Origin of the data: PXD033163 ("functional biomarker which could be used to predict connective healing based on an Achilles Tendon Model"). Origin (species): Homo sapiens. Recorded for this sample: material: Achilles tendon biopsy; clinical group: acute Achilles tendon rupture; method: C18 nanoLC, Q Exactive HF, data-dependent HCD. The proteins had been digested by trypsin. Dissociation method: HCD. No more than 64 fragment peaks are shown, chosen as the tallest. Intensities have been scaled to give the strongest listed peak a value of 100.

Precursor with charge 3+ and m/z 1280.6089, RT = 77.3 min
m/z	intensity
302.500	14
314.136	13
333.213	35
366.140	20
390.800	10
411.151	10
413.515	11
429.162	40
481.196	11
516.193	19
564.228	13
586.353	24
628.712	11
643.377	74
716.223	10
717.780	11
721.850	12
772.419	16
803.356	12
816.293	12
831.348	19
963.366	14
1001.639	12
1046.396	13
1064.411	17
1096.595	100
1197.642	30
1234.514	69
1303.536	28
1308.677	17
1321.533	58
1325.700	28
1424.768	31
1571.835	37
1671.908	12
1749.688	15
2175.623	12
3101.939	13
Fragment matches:
* 333.213 = y3+
* 586.353 = y6+
* 643.377 = y7+
* 772.419 = y8+
* 1096.595 = y11+
* 1197.642 = y12+
* 1325.700 = y13+
* 1424.768 = y14+
* 1571.835 = y15+
* 816.293 = b7+
* 963.366 = b8+
* 1064.411 = b9+
* 1234.514 = b11+
* 1321.533 = b12+
* 1749.688 = b16+
* 1308.677 = y13-NH3+
* 1046.396 = b9-H2O+
* 1303.536 = b12-H2O+
* 314.136 = internal-PDT
* 429.162 = internal-PDTD
Sequence: GSETSH(+57.02)C(+57.02)FTGLSPDTDYGVTVFVQTPNLEGPGVSVK
Chance of being right: 20%
Other candidates: (+57.02)-GSETSHC(+57.02)FTGLSPDTDYGVTVFVQTPNLEGPGVSVK [10%]
Precursor neutral mass: 3838.805 Da